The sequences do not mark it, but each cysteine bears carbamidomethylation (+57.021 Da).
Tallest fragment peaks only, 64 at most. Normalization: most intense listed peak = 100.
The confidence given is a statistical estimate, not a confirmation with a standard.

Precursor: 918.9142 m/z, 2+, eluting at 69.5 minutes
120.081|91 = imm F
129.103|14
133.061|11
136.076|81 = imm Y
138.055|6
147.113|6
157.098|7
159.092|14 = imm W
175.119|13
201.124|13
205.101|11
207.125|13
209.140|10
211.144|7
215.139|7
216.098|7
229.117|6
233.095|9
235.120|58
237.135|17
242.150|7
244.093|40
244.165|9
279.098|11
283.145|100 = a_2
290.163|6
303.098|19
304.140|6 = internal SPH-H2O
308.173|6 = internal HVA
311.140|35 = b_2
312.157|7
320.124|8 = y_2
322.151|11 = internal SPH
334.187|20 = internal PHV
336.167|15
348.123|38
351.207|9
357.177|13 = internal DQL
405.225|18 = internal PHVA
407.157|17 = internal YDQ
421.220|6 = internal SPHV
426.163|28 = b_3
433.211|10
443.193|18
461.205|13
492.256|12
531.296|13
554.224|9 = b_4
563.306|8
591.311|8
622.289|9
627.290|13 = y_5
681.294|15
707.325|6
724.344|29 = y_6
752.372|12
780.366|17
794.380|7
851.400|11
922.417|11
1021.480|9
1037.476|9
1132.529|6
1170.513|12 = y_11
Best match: FYDQLSNSASPHVAWD - 0.75 / other - 0.25

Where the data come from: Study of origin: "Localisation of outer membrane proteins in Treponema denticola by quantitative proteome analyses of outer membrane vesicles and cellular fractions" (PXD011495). Organism of origin: Treponema denticola ATCC 35405. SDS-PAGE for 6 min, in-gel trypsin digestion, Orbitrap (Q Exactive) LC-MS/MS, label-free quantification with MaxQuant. Sample details: strain: ATCC 35405. The proteins had been digested by trypsin. The measurements used Q Exactive as the mass spectrometer and HCD for fragmentation.